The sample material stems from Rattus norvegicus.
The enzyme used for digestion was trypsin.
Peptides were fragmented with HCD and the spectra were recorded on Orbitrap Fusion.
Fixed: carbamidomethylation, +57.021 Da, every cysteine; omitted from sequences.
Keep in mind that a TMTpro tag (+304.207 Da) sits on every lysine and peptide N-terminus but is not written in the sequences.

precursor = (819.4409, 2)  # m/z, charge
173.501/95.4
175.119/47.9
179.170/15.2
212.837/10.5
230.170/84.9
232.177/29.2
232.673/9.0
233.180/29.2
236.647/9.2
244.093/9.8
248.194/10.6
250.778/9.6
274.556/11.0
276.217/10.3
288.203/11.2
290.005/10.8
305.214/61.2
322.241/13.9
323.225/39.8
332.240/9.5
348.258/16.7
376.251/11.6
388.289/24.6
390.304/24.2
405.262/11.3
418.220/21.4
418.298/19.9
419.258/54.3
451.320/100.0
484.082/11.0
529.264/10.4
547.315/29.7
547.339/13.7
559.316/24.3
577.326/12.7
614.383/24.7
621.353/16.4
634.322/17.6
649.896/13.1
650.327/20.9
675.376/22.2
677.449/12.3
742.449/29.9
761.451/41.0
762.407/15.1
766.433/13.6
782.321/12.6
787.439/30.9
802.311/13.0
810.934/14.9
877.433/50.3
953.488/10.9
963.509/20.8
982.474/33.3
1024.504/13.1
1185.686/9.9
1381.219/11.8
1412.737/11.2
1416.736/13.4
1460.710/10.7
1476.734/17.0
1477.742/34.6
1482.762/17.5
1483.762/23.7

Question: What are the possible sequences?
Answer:
- NQQSDFYK | confident

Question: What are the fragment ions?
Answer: 305.214 -> whole tag, 419.258 -> b(1), 451.320 -> y(1), 547.315 -> b(2), 614.383 -> y(2), 675.376 -> b(3), 761.451 -> y(3), 762.407 -> b(4), 810.934 -> parent-NH3^2+, 877.433 -> b(5), 963.509 -> y(5), 1024.504 -> b(6)

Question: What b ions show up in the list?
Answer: b1, b2, b3, b4, b5 and b6.